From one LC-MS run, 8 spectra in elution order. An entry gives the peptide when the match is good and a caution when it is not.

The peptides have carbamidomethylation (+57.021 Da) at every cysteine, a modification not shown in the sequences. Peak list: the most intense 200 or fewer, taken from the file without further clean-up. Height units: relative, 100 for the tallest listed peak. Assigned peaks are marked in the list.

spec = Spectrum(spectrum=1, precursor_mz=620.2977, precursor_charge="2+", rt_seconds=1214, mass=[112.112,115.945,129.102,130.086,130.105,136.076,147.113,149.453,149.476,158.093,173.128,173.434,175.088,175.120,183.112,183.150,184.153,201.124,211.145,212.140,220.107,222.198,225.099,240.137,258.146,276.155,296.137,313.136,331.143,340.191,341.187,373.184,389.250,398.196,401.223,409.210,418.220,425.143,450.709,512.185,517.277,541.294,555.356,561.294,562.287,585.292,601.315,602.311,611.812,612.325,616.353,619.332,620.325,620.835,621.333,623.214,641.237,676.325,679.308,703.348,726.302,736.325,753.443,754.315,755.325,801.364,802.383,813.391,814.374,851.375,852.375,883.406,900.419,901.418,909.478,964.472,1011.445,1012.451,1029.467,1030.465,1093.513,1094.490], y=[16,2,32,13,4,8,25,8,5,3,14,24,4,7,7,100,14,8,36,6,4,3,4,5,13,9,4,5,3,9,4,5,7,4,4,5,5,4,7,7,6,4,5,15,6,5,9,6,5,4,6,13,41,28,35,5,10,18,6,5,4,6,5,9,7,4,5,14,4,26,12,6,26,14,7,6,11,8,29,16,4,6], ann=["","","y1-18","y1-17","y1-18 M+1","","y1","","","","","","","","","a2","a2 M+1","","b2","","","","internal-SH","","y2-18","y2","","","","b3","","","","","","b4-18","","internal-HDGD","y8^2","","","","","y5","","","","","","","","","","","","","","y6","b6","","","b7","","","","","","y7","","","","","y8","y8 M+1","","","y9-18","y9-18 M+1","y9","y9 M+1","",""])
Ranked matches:
1. [+26.0157]-ALESHDGDIEK - 80%
2. another sequence or form - 20%

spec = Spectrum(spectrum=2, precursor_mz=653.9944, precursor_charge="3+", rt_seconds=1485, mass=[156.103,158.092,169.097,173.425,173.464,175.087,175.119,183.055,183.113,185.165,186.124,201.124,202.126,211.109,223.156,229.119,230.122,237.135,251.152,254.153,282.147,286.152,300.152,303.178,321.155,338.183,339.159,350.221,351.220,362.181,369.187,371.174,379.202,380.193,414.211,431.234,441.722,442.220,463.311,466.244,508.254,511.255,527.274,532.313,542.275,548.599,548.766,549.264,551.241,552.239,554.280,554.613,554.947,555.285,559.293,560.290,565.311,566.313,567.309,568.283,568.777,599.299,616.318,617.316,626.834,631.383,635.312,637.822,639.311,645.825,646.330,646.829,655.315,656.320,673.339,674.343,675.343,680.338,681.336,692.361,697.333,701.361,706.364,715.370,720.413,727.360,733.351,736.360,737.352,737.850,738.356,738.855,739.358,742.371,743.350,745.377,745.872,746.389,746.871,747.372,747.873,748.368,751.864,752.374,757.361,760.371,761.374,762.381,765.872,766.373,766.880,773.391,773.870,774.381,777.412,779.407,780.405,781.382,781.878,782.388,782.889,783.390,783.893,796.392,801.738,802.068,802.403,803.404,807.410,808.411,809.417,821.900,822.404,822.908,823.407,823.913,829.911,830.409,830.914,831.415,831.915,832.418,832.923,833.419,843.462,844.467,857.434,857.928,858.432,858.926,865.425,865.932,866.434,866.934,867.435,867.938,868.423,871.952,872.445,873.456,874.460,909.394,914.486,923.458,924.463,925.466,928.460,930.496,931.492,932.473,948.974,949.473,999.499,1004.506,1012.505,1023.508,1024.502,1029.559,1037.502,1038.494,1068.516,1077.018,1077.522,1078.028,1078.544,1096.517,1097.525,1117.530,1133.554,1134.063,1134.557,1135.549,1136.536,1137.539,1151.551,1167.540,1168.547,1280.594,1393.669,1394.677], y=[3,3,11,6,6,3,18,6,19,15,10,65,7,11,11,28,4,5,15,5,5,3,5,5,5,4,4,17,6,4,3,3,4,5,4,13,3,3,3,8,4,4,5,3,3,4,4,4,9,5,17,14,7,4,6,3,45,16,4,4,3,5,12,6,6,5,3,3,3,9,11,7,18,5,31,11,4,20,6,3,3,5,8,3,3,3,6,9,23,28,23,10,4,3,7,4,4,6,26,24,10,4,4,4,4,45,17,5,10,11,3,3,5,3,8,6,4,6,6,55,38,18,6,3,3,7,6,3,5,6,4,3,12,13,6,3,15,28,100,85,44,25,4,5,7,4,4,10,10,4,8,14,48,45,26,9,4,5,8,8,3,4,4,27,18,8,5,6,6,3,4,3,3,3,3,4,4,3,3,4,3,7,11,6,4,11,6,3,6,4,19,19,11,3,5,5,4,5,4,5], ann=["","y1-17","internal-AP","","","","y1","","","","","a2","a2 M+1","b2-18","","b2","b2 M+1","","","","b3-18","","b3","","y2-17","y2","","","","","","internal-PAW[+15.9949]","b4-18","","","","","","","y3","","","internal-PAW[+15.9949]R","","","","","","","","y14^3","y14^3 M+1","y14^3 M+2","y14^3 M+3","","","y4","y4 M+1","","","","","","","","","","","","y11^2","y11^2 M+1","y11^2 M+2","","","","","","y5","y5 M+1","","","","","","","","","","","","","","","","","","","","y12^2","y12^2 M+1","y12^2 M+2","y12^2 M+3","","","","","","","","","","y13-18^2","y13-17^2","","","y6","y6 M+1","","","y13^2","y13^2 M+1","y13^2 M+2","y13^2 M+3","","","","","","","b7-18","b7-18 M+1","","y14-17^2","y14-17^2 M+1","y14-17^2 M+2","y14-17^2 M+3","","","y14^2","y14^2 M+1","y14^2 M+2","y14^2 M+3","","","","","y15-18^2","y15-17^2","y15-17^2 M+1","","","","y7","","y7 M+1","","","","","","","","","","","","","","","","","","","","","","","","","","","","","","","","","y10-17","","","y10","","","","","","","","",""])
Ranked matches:
1. EVAPAW[+15.9949]RPNGSVDVQYR - 75%
2. another sequence or form - 25%

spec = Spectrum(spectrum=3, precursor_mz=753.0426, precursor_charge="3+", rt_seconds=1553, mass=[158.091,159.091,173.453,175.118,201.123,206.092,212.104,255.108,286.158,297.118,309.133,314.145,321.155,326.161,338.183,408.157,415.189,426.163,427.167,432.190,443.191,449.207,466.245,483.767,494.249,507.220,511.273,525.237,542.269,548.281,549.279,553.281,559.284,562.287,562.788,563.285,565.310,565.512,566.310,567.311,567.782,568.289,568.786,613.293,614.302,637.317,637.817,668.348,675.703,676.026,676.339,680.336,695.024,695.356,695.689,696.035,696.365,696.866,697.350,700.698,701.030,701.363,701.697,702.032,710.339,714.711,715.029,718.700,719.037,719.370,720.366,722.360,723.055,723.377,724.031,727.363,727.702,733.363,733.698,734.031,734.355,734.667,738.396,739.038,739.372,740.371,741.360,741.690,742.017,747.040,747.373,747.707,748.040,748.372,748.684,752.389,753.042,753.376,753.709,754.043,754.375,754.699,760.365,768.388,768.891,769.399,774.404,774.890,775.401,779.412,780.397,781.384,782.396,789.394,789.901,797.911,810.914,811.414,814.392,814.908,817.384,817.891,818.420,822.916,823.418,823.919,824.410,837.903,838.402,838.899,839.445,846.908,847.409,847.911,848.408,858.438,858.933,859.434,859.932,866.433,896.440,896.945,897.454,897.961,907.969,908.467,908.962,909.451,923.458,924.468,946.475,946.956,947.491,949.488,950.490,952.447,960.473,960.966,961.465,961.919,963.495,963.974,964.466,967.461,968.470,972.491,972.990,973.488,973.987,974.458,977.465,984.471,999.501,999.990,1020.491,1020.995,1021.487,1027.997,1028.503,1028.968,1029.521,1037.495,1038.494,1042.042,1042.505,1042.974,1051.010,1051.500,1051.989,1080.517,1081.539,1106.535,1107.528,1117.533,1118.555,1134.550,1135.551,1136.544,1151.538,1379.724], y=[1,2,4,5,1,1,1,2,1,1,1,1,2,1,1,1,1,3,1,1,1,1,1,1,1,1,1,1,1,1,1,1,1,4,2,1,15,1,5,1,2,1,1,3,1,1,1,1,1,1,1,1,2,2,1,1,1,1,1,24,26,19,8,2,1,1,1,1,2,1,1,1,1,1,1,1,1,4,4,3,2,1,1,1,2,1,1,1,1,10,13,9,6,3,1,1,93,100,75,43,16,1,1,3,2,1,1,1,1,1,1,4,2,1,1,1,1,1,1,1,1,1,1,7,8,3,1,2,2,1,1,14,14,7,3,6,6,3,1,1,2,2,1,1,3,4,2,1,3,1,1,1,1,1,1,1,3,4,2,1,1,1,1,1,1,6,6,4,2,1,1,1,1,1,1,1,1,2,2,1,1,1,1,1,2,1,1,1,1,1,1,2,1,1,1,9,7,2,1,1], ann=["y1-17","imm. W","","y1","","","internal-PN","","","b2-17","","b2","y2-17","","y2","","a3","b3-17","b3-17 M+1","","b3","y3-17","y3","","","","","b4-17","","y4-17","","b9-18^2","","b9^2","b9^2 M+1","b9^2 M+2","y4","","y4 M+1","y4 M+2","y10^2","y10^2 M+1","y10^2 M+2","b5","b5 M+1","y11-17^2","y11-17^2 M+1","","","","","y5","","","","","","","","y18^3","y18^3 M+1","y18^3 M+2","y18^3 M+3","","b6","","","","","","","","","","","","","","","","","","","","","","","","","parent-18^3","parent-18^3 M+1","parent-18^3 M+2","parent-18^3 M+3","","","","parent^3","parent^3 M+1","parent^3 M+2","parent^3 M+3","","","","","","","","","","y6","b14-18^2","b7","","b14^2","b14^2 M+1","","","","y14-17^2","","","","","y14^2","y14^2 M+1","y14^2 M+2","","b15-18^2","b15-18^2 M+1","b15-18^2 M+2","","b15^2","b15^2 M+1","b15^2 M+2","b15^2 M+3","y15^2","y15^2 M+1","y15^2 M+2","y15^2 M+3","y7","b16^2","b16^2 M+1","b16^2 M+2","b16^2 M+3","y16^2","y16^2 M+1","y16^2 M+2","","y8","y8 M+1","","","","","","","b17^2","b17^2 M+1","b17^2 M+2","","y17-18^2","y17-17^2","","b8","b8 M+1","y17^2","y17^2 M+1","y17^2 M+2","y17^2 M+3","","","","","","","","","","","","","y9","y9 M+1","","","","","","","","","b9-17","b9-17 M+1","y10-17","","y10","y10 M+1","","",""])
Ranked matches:
1. [+42.0106]-DREVAPAWRPNGSVDVQYR - 75%
2. another sequence or form - 25%

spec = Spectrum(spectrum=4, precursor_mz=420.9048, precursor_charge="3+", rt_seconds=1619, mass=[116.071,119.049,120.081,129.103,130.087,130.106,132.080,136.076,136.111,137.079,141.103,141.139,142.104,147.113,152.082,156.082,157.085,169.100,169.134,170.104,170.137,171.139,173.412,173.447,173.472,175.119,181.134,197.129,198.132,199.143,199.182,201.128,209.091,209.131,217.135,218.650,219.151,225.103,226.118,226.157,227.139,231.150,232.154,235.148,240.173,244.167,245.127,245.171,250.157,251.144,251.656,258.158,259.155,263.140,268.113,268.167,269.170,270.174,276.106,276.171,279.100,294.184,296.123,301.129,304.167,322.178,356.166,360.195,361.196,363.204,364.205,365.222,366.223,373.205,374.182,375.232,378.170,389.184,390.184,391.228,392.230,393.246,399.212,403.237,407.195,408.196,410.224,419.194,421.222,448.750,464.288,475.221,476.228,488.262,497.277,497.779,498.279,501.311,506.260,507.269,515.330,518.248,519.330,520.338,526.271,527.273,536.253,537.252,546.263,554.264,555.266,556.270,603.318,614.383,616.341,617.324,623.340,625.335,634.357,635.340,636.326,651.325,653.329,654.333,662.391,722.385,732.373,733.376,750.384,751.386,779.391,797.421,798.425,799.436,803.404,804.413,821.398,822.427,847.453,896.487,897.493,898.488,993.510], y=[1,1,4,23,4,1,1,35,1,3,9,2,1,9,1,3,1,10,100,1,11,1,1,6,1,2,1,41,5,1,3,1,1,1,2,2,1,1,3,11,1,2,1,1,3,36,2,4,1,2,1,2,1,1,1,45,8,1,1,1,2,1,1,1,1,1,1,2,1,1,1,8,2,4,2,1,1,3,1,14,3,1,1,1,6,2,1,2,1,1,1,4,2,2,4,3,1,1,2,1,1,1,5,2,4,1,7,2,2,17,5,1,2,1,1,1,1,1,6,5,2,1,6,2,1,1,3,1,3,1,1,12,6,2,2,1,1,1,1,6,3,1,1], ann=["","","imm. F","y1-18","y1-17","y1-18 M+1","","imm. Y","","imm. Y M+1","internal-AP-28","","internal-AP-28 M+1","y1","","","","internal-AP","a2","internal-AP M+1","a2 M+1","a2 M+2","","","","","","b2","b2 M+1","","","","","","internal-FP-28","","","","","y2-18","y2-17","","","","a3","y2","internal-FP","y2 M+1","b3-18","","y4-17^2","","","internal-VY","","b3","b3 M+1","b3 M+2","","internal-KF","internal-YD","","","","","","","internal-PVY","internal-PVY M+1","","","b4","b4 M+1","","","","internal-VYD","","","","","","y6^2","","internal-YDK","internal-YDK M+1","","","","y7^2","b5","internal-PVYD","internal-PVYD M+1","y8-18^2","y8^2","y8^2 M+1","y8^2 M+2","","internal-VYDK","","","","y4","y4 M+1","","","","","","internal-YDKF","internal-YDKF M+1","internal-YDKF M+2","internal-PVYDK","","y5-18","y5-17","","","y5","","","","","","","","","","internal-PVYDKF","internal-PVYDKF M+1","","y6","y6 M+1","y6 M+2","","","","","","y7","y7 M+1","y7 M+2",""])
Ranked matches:
1. [+26.0157]-AVAPVYDKFPK - 85%
2. another sequence or form - 15%

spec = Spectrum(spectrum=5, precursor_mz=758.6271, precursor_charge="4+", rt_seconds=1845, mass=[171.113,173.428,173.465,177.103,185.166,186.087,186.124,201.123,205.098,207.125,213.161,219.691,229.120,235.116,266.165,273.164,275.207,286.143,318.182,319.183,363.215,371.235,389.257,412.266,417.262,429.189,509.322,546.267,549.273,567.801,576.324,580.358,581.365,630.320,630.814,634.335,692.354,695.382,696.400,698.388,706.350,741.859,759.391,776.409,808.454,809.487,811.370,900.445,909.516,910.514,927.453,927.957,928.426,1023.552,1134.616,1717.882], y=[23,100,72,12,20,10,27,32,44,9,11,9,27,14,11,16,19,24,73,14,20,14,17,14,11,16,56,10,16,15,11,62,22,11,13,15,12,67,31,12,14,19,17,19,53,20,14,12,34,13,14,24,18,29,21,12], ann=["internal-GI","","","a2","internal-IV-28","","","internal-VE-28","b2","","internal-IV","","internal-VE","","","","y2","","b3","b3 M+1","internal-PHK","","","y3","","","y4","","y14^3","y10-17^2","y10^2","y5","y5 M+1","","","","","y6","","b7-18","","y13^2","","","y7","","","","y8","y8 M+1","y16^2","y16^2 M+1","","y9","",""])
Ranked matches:
1. FGIVEGLM[+15.9949]TTIHAYTN[+0.9840]DQNTLDAPHKK - 80%
2. FGIVEGLM[+15.9949]TTIHAYTNDQ[+0.9840]NTLDAPHKK - 5%
3. FGIVEGLM[+15.9949]TTIHAYTNDQN[+0.9840]TLDAPHKK - 5%

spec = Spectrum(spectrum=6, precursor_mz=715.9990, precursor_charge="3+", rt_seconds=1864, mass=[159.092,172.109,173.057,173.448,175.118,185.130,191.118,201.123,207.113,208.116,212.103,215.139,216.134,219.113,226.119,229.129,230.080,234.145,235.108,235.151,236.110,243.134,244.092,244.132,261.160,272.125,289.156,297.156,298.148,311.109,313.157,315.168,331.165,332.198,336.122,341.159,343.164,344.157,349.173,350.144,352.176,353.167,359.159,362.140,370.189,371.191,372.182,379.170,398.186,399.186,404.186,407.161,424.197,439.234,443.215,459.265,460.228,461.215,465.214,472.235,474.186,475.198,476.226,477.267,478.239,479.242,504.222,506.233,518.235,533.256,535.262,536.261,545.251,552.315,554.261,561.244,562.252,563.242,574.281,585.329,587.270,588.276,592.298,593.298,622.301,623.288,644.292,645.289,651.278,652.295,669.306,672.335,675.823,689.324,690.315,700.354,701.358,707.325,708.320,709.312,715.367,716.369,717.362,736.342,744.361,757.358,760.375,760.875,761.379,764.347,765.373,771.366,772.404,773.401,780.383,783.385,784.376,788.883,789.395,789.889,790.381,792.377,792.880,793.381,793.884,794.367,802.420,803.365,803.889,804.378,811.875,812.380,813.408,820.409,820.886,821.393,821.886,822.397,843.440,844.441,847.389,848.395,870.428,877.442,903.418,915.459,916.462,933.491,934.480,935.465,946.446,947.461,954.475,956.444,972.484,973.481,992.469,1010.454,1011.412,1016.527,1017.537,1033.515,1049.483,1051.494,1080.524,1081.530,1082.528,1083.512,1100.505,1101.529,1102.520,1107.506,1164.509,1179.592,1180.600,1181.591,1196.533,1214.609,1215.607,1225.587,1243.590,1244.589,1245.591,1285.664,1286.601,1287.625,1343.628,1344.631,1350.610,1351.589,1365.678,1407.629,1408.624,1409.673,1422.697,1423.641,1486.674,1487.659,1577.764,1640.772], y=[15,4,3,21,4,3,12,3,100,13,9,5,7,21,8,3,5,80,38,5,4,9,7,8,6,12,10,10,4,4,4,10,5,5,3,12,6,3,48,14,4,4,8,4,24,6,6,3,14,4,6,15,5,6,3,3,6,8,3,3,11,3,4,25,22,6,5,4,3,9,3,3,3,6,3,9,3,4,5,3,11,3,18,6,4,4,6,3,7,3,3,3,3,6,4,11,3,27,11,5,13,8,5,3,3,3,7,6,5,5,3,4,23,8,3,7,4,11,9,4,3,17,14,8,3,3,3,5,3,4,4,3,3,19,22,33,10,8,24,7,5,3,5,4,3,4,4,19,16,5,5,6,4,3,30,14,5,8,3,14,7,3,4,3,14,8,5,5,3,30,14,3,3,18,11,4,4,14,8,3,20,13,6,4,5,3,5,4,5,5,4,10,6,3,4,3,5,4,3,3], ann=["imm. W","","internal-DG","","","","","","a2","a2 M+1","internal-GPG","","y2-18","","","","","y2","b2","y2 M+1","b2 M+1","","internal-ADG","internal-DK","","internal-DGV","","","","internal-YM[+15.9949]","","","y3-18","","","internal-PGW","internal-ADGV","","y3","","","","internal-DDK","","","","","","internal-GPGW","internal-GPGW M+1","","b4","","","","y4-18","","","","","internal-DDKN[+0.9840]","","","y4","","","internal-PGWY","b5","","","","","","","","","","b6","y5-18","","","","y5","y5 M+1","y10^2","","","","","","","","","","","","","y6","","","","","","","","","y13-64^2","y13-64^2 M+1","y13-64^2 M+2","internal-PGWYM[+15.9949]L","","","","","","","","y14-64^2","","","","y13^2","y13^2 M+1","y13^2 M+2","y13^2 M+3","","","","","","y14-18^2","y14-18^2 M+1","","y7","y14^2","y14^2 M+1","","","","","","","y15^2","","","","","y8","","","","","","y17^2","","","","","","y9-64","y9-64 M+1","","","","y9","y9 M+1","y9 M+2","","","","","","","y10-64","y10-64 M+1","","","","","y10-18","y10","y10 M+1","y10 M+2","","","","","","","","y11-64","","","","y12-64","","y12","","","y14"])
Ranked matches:
1. YADGVGPGWYM[+15.9949]LIDDKN[+0.9840]SK - 99%

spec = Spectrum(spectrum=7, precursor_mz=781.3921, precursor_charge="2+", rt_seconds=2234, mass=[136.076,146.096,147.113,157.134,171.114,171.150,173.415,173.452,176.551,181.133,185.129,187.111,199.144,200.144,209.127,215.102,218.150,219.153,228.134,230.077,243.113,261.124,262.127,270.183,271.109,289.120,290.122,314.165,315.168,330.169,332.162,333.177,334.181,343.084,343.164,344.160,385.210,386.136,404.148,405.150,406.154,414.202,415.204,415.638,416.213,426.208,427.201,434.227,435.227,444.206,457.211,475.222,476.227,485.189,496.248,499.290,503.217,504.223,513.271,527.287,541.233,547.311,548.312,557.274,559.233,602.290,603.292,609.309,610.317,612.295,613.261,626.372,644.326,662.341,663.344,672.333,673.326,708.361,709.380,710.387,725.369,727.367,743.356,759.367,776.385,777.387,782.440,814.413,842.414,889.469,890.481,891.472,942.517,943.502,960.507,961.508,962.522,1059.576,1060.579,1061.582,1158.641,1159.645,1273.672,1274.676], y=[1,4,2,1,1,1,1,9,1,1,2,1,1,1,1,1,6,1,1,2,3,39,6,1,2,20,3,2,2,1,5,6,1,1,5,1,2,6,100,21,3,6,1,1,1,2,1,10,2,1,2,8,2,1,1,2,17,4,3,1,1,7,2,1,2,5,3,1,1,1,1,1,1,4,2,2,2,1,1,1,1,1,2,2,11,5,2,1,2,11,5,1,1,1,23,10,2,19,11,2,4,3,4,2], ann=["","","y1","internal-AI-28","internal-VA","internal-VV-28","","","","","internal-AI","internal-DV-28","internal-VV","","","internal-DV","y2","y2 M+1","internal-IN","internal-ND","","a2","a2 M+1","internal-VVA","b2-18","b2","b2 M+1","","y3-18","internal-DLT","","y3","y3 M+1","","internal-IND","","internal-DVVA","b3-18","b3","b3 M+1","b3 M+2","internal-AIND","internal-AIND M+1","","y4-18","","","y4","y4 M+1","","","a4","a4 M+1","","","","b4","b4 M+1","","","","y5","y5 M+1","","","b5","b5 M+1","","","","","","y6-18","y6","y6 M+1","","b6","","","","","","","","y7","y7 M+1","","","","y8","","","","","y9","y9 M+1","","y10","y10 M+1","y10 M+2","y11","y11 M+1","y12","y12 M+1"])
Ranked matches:
1. [+26.0157]-DFDVVAINDLTDAK - 85%
2. another sequence or form - 15%

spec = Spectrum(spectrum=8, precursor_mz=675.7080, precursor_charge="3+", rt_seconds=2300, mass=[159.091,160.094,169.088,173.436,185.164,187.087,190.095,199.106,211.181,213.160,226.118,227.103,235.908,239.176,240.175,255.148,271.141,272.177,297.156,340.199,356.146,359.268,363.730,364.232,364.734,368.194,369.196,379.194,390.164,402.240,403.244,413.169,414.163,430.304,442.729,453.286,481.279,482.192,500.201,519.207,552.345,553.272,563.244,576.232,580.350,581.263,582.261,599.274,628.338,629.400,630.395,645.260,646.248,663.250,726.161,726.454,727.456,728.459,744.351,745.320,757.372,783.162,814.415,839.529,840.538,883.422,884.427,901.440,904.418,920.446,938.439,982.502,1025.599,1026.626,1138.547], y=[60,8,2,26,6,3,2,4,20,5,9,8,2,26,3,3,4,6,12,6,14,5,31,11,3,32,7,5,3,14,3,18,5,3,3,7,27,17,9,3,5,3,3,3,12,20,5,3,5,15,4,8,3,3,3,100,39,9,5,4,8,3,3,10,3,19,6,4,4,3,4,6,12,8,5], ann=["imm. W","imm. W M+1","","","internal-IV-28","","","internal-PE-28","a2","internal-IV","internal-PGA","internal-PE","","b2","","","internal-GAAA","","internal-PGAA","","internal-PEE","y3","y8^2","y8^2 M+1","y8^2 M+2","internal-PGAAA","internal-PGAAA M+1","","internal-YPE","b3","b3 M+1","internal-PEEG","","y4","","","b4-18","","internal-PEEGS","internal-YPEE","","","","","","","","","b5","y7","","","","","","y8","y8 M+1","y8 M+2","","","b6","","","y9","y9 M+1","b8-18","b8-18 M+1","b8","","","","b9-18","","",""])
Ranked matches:
1. [+26.0157]-LVYPEEGSVWLPGAAAIVK - 90%

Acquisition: Species sampled: Fusobacterium nucleatum subsp. nucleatum ATCC 23726. Conditions of this sample: strain: ATCC 23726. The sample was digested using trypsin. Acquisition: HCD on Orbitrap Fusion.